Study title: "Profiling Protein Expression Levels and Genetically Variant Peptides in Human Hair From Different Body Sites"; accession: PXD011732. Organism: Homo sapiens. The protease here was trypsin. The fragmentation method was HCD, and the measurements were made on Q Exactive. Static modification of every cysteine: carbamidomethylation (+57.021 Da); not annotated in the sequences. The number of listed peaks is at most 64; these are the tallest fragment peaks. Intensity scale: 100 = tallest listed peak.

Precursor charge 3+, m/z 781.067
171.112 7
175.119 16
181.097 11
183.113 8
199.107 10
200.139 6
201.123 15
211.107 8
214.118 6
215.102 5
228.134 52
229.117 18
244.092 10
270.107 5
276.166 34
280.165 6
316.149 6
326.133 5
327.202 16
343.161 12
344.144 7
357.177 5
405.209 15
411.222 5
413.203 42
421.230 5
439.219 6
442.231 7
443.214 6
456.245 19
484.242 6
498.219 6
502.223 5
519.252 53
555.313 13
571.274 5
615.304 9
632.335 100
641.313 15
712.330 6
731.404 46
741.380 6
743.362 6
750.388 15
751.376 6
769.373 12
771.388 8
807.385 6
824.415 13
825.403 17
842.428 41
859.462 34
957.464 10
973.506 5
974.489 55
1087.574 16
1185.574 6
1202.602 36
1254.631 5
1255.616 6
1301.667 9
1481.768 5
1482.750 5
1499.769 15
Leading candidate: LNVEVDTAPTVDLN(deam)QVLNETR
Chance of being right: 0.98
PTMs: deamidation on N14
Molecular formula: C99H165N27O38
Calculated mass: 2340.1809 Da
Bonds covered: 17 of 20
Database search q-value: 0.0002
Species: Homo sapiens
Observed mass: 2340.179 Da
Fragment annotation: 175.12 = y1, 276.17 = y2, 405.21 = y3, 519.25 = y4, 632.34 = y5, 731.40 = y6, 859.46 = y7, 974.49 = y8, 1087.57 = y9, 1202.60 = y10, 1301.67 = y11, 1499.77 = y13, 750.39 = y13^2, 228.13 = b2, 327.20 = b3, 456.25 = b4, 555.31 = b5, 771.39 = b7, 842.43 = b8, 1254.63 = b12, 502.22 = y4-NH3, 615.30 = y5-NH3, 421.23 = y7-H2O^2, 957.46 = y8-NH3, 1185.57 = y10-NH3, 1481.77 = y13-H2O, 741.38 = y13-H2O^2, 211.11 = b2-NH3, 439.22 = b4-NH3, 824.42 = b8-H2O, 825.40 = b8-NH3, 200.14 = a2, 171.11 = internal PT-CO, 181.10 = internal PT-H2O, 183.11 = internal TV-H2O, 199.11 = internal PT, 201.12 = internal TV, 214.12 = internal NV, 215.10 = internal VD, 229.12 = internal VE, 244.09 = internal N(deam)Q, 316.15 = internal VDT, 326.13 = internal EVD-H2O, 343.16 = internal NVE, 344.14 = internal EVD, 357.18 = internal LN(deam)Q, 413.20 = internal PTVD, 442.23 = internal NVEV, 443.21 = internal VEVD, 641.31 = internal PTVDLN(deam)